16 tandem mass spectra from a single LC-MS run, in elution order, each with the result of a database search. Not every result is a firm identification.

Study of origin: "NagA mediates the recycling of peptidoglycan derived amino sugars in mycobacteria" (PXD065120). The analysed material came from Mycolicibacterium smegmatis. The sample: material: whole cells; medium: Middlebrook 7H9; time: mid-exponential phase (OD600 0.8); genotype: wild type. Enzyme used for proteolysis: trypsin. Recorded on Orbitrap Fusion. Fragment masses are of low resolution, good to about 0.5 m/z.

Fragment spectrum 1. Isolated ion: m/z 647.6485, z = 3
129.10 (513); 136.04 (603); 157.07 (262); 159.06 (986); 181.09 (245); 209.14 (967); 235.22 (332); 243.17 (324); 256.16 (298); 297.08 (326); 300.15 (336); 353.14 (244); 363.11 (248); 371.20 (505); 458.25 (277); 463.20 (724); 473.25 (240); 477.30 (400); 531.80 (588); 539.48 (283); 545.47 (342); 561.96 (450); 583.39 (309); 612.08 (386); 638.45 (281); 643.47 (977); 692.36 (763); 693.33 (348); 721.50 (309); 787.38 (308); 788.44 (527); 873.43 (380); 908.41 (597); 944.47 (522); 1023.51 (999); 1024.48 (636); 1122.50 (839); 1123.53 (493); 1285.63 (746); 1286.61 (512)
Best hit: TGVGGGAGVYVDTDSKNSTR 90%
Precursor neutral mass: 1939.924 Da
What each peak is:
* 1023.51 = y9
* 159.06 = b2
* 643.47 = y11^2
* 1122.50 = y10
* 692.36 = y6
* 1285.63 = y11
* 1024.48 = y9+i
* 136.04 = imm Y
* 908.41 = y8
* 1286.61 = y11+i
* 1123.53 = y10+i
* 561.96 = y10^2
* 477.30 = y4
* 693.33 = y6+i
* 721.50 = y13^2
* 638.45 = b9-H2O
* 157.07 = y1-H2O
* 363.11 = y3

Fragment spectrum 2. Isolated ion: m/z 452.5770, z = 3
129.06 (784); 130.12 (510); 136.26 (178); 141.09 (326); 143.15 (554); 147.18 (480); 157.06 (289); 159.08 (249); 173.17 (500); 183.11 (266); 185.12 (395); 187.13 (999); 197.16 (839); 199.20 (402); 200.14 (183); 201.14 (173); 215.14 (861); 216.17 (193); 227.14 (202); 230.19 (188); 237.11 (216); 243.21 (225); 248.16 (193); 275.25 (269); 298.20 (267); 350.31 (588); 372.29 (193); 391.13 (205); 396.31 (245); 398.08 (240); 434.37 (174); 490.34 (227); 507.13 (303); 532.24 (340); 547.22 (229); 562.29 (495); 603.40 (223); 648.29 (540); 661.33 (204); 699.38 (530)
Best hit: ELTTLVHGEGATK 99%
Precursor neutral mass: 1354.709 Da
What each peak is:
* 215.14 = a2
* 129.06 = y1-H2O
* 350.31 = y7^2
* 699.38 = y7
* 562.29 = y6
* 147.18 = y1
* 507.13 = y10^2
* 398.08 = b7^2
* 243.21 = b2
* 248.16 = y2
* 372.29 = y11^3
* 230.19 = y2-H2O

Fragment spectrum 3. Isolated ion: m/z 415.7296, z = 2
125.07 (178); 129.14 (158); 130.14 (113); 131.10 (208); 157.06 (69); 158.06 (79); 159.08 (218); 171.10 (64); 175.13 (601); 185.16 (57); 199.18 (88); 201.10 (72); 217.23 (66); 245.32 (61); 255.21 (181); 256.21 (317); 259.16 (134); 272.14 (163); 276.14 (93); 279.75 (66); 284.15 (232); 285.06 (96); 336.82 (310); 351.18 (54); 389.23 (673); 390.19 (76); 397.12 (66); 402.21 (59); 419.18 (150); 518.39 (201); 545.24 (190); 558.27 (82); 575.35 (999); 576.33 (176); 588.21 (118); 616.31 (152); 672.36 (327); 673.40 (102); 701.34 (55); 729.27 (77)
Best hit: ASPWLTR 99%
Precursor neutral mass: 829.445 Da
What each peak is:
* 575.35 = y4
* 389.23 = y3
* 175.13 = y1
* 672.36 = y5
* 256.21 = b3
* 336.82 = y5^2
* 131.10 = a2
* 576.33 = y4+i
* 259.16 = y2-NH3
* 673.40 = y5+i
* 276.14 = y2
* 558.27 = y4-NH3
* 158.06 = y1-NH3
* 390.19 = y3+i
* 157.06 = y1-H2O

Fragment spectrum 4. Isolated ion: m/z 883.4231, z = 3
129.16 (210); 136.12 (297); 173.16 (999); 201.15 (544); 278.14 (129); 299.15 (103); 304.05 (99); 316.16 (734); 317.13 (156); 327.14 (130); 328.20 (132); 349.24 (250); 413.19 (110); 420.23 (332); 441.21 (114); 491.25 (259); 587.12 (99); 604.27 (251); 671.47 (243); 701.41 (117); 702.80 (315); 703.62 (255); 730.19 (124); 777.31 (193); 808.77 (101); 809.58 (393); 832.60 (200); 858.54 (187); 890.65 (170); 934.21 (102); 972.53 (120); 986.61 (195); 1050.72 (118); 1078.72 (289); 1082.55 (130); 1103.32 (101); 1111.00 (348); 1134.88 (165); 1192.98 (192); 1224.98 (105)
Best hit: TVDIGGYYYPDPEKTSEVM[+15.9949]RPSK 90%
Precursor neutral mass: 2647.247 Da
What each peak is:
* 173.16 = a2
* 316.16 = b3
* 201.15 = b2
* 1111.00 = y19^2
* 702.80 = y12^2 or y17^3
* 136.12 = imm Y
* 671.47 = b12^2
* 129.16 = y1-H2O
* 890.65 = y15^2
* 1050.72 = y9
* 1224.98 = y21^2
* 808.77 = y14^2

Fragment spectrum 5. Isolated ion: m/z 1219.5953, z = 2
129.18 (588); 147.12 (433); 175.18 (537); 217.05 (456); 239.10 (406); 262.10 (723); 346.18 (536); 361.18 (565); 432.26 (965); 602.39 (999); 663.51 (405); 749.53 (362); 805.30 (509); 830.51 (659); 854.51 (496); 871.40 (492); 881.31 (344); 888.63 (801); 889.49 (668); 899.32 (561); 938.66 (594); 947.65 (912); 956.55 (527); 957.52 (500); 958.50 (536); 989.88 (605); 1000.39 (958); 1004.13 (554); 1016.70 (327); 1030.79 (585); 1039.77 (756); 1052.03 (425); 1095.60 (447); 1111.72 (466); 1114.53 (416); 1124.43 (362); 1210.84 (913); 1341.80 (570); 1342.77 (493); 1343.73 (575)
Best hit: TDELDSTHTPVFHQVEGLAVDK 99%
Precursor neutral mass: 2437.176 Da
What each peak is:
* 602.39 = y6
* 432.26 = y4
* 1000.39 = b9
* 1210.84 = precursor-H2O^2
* 262.10 = y2
* 830.51 = y8
* 129.18 = y1-H2O
* 1343.73 = b12
* 1341.80 = y12
* 361.18 = y3
* 899.32 = b8
* 1004.13 = b18^2
* 346.18 = b3
* 958.50 = y9
* 1342.77 = y12+i
* 871.40 = a8
* 1111.72 = y20^2
* 217.05 = b2
* 1095.60 = y10
* 147.12 = y1
* 881.31 = b8-H2O

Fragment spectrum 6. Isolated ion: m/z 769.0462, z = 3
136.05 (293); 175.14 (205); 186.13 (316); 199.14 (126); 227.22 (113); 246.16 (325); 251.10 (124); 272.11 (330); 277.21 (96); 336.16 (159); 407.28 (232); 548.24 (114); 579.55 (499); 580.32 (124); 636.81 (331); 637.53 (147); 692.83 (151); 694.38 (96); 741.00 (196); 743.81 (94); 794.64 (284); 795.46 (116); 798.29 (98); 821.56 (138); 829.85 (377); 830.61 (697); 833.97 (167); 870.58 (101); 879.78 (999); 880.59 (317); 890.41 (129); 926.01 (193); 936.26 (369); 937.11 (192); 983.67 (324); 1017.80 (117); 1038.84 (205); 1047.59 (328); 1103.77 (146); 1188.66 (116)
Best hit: VGDYLVATVDDSTHQMEIRR 99%
Precursor neutral mass: 2304.117 Da
What each peak is:
* 879.78 = y15^2
* 579.55 = y9^2
* 829.85 = y14^2
* 936.26 = y16^2
* 636.81 = y10^2
* 272.11 = b3
* 136.05 = imm Y
* 794.64 = y13^2
* 407.28 = a4
* 175.14 = y1
* 1103.77 = y19^2
* 890.41 = a9
* 1017.80 = y17^2
* 548.24 = b5
* 870.58 = y15-H2O^2
* 694.38 = y11^2
* 743.81 = y12^2

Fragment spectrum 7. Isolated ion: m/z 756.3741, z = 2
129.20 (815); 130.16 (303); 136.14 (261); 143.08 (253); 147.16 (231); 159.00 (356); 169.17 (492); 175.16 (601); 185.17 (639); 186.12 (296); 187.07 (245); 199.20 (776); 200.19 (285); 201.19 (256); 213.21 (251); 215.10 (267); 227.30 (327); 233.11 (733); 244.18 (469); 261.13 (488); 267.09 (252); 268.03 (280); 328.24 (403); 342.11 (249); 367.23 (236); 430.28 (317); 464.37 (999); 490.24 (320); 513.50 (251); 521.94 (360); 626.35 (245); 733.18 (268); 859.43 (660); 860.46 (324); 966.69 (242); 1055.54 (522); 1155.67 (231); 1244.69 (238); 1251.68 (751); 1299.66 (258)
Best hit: M[+15.9949]IPTSTDLVEAYR 60%; or IRYYTYM[+15.9949]IMNK 5%; or none of these 35%
Precursor neutral mass: 1510.734 Da
What each peak is (best match):
* 1251.68 = y11
* 233.11 = a2
* 175.16 = y1
* 261.13 = b2
* 136.14 = imm Y
* 626.35 = y11^2
* 966.69 = y8

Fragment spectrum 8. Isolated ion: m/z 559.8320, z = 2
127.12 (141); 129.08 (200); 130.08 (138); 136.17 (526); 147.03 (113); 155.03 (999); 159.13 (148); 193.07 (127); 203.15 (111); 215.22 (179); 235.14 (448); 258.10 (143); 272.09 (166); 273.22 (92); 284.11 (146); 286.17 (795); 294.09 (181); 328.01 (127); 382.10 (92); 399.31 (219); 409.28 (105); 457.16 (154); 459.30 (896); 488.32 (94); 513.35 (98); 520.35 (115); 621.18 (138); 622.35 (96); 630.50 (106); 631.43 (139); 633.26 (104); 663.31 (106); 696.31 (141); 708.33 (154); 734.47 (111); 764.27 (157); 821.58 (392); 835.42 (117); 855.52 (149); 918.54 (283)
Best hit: IGLTAGALGAFK 90%
Precursor neutral mass: 1117.649 Da
What each peak is:
* 129.08 = y1-H2O
* 294.09 = y2
* 284.11 = b3
* 835.42 = y9
* 147.03 = y1
* 734.47 = y8
* 663.31 = y7
* 513.35 = b6

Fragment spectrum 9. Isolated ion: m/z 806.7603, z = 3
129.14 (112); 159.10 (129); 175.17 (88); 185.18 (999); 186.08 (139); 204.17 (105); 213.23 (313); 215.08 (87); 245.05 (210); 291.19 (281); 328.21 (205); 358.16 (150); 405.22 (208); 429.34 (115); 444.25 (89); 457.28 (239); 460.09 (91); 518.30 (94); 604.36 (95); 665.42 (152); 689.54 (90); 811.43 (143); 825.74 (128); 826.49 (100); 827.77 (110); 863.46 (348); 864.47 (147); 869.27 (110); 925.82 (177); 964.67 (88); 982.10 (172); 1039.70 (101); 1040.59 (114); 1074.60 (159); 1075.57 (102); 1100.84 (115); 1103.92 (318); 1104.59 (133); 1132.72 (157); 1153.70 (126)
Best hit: LVDEIIDGRFQPATPTFLNSGK 99%
Precursor neutral mass: 2417.259 Da
What each peak is:
* 185.18 = a2
* 863.46 = y8
* 1103.92 = y20^2
* 213.23 = b2
* 291.19 = y3
* 457.28 = b4
* 405.22 = y4
* 328.21 = b3
* 1132.72 = y11
* 665.42 = y6
* 864.47 = y8+i
* 129.14 = y1-H2O
* 204.17 = y2
* 518.30 = y5
* 964.67 = y9

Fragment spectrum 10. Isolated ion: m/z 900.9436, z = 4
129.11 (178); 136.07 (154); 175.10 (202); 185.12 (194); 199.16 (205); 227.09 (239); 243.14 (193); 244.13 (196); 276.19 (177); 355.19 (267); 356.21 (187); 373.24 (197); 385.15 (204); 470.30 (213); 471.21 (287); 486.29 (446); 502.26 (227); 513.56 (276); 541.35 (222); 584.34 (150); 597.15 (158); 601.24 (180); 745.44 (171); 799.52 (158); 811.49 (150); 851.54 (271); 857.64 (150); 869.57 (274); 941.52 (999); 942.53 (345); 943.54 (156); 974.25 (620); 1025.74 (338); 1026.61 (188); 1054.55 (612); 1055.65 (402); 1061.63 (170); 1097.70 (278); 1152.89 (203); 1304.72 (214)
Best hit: AAERLPGMDLPEQFVPVEHSDADAPALEEPLEK 90%
Precursor neutral mass: 3599.745 Da
What each peak is:
* 941.52 = b9
* 974.25 = y18^2
* 1054.55 = b10
* 486.29 = y4
* 1055.65 = b10+i
* 942.53 = b9+i
* 1025.74 = y9
* 471.21 = b9^2
* 513.56 = y9^2
* 541.35 = b5
* 244.13 = a3
* 129.11 = y1-H2O
* 276.19 = y2
* 584.34 = y16^3
* 857.64 = y7
* 811.49 = y15^2 or y22-H2O^3

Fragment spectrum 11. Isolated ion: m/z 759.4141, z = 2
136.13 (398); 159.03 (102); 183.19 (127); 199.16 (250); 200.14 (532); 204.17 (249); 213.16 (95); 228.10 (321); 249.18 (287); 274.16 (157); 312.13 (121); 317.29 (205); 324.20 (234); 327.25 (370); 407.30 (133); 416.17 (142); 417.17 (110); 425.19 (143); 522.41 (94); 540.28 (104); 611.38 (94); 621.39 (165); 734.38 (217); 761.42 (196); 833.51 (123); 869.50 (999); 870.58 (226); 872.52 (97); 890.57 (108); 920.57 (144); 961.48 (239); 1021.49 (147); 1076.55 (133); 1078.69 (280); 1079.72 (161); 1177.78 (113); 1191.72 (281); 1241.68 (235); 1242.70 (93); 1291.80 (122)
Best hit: YLTDGVPILIEER 60%; or none of these 40%
Precursor neutral mass: 1516.814 Da
What each peak is:
* 869.50 = y7
* 249.18 = a2
* 1241.68 = y11
* 870.58 = y7+i
* 621.39 = y11^2 or a6
* 416.17 = y3-NH3
* 1242.70 = y11+i

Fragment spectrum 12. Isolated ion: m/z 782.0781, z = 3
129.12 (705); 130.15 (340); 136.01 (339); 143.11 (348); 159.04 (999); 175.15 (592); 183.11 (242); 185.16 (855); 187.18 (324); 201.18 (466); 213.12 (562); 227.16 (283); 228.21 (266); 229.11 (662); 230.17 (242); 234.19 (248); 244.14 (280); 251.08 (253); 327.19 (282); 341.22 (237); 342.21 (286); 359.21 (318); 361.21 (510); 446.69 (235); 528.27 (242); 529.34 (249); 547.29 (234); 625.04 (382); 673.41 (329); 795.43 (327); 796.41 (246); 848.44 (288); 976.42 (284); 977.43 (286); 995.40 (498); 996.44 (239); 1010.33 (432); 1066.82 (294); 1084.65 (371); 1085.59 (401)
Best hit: VLIANSNLVGDWATWPEFRR 60%; or none of these 40%
Precursor neutral mass: 2343.212 Da
What each peak is:
* 159.04 = imm W
* 185.16 = a2
* 175.15 = y1
* 213.12 = b2
* 1010.33 = y17^2
* 1085.59 = b19^2
* 625.04 = y9^2
* 1066.82 = y18^2

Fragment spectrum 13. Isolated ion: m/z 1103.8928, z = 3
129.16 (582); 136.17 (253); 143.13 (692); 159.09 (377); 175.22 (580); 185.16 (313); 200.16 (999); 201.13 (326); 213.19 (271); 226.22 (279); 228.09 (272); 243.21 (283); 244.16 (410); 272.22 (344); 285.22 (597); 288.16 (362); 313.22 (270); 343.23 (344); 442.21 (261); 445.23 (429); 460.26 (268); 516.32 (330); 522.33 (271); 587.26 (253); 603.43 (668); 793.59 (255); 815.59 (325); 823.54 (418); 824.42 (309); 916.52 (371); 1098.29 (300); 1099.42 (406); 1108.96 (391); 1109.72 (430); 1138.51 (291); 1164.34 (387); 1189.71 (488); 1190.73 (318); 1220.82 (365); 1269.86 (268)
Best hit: AAGLTDDQVIEYTWSENKVSWTLVSAGQLK 90%
Precursor neutral mass: 3308.657 Da
What each peak is:
* 200.16 = b3
* 143.13 = b2
* 603.43 = y6
* 129.16 = y1-H2O
* 1189.71 = y11
* 445.23 = y4
* 1099.42 = y19^2
* 159.09 = imm W
* 916.52 = y9
* 516.32 = y5
* 815.59 = y8
* 1190.73 = y11+i
* 1098.29 = precursor-H2O^3
* 243.21 = y2-NH3
* 313.22 = b4
* 1269.86 = y22^2
* 136.17 = imm Y

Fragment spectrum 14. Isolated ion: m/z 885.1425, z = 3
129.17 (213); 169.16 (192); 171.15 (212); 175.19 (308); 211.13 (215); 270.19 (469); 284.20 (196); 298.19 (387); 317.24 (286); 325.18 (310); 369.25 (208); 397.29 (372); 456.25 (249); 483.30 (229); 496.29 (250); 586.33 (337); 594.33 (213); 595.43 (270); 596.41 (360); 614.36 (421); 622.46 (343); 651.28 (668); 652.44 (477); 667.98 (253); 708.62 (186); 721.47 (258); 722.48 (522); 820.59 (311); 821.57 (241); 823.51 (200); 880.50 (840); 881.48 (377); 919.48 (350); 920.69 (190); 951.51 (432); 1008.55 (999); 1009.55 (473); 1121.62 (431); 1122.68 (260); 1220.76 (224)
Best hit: GVLMGGVPGVAPAEVVVIGAGTAGYNAAR 90%
Precursor neutral mass: 2652.406 Da
What each peak is:
* 1008.55 = y11
* 880.50 = y9
* 651.28 = y6
* 722.48 = y7
* 1009.55 = y11+i
* 270.19 = b3
* 951.51 = y10
* 1121.62 = y12
* 614.36 = b7
* 881.48 = y9+i
* 596.41 = b7-H2O
* 175.19 = y1
* 317.24 = y3
* 1122.68 = y12+i
* 667.98 = b15^2
* 1220.76 = y13
* 129.17 = a2
* 594.33 = y5
* 823.51 = y8 or b18^2
* 708.62 = b16-H2O^2

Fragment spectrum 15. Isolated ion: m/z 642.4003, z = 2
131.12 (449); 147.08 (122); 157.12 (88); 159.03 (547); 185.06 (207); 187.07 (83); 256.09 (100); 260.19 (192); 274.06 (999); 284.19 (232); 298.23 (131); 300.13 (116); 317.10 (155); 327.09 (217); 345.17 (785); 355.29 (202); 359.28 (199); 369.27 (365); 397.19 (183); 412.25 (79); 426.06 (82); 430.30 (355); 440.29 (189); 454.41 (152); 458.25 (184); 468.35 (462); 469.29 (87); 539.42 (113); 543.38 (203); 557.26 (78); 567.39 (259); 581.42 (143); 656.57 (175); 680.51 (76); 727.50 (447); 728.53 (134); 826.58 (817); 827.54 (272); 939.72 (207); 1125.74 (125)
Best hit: SADAIVAILAVLK 99%
Precursor neutral mass: 1282.786 Da
What each peak is:
* 274.06 = b3
* 826.58 = y8
* 345.17 = b4
* 159.03 = b2
* 131.12 = a2
* 727.50 = y7
* 430.30 = y4
* 827.54 = y8+i
* 327.09 = b4-H2O
* 939.72 = y9
* 543.38 = y5
* 359.28 = y3
* 260.19 = y2
* 440.29 = b5-H2O
* 458.25 = b5
* 656.57 = y6
* 317.10 = a4
* 728.53 = y7+i
* 1125.74 = y11
* 147.08 = y1
* 256.09 = b3-H2O
* 412.25 = y4-H2O
* 557.26 = b6

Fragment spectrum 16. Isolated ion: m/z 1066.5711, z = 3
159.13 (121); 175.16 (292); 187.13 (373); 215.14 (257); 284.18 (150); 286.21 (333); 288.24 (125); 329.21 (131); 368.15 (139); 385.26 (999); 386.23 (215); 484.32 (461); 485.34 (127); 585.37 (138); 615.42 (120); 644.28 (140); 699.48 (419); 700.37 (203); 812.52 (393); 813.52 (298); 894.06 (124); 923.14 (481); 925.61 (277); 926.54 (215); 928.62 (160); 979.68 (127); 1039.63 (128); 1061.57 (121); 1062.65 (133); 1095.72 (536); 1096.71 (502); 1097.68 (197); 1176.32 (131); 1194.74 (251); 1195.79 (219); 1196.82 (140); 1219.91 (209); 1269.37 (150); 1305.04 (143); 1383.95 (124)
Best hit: DVAFGTAVSGRPADLAGAESMVGLLINTVPIR 90%
Precursor neutral mass: 3196.691 Da
What each peak is:
* 385.26 = y3
* 1095.72 = y10
* 484.32 = y4
* 699.48 = y6
* 812.52 = y7
* 187.13 = a2
* 286.21 = b3
* 175.16 = y1
* 925.61 = y8
* 215.14 = b2
* 1194.74 = y11
* 1195.79 = y11+i
* 386.23 = y3+i
* 700.37 = y6+i
* 644.28 = b7-H2O
* 585.37 = y5
* 485.34 = y4+i
* 288.24 = y2
* 1061.57 = b11
* 615.42 = b13^2